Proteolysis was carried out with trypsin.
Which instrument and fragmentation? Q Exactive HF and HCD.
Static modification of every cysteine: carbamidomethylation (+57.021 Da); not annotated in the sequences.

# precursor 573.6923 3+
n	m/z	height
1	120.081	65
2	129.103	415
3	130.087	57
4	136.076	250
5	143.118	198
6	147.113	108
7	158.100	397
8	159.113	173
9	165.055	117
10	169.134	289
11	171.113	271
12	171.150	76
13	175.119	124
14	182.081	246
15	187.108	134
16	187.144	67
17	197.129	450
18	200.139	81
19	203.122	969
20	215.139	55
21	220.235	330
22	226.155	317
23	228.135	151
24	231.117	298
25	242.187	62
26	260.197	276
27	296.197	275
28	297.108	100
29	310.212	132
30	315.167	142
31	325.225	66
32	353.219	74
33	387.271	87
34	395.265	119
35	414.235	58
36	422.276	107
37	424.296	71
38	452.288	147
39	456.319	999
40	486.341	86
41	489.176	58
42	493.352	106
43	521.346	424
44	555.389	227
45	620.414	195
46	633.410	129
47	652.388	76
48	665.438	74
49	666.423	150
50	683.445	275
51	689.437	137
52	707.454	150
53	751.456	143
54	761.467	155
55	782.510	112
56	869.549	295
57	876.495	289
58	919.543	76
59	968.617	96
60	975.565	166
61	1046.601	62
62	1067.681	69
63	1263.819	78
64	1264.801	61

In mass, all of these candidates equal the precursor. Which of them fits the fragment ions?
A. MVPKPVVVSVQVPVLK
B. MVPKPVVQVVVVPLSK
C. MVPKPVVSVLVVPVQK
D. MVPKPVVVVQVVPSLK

MVPKPVVVSVQVPVLK, listed as A. b and y ions matched: 13 for A, 7 for B, 8 for C and 9 for D.

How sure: confident
Ions assigned:
  129.10 y1-H2O
  130.09 y1-NH3
  147.11 y1
  203.12 a2
  231.12 b2
  242.19 y2-H2O
  260.20 y2
  296.20 internal PVV
  310.21 internal PVL
  315.17 internal SVQ
  325.23 internal VPK
  395.27 internal PVVV
  414.24 internal VSVQ
  422.28 internal VPKP
  424.30 internal KPVV
  456.32 y4
  521.35 internal PKPVV
  555.39 y5
  620.41 internal PKPVVV
  652.39 b6
  666.42 y6-NH3
  683.45 y6
  751.46 b7
  782.51 y7
  869.55 y8
  919.54 b9-H2O
  968.62 y9
  1067.68 y10
  1263.82 y12